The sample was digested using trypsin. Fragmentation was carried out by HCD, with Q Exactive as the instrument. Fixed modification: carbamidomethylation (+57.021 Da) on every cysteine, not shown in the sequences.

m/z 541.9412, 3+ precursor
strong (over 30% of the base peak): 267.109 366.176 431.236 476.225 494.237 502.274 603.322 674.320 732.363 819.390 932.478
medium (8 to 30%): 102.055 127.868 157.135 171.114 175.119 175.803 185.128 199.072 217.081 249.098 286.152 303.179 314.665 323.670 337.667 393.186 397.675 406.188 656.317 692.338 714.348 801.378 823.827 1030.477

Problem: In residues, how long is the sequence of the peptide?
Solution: Residues: 14.

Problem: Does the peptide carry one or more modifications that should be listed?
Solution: No, none.

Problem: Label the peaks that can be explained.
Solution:
ion	m/z
y1 +R	175.119
y2 +Q	303.179
y3 +Q	431.236
y4 +A	502.274
y5 +T	603.322
y6 +E	732.363
y7 +S	819.390
y8 +L	932.478
b2 +EH	267.109
b3 +V	366.176
b4 +Q	494.237
b6 +PT	692.338
y2-17	286.152
y6-18	714.348
y7-18	801.378
b2-18	249.098
b4-18	476.225
b6-18	674.320
b6-18^2	337.667
a1	102.055
internal SE-18	199.072
internal SE	217.081

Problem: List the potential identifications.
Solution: EHVQPTLSETAQQR
Confidence: 99%

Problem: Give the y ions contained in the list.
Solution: y1, y2, y3, y4, y5, y6, y7 and y8.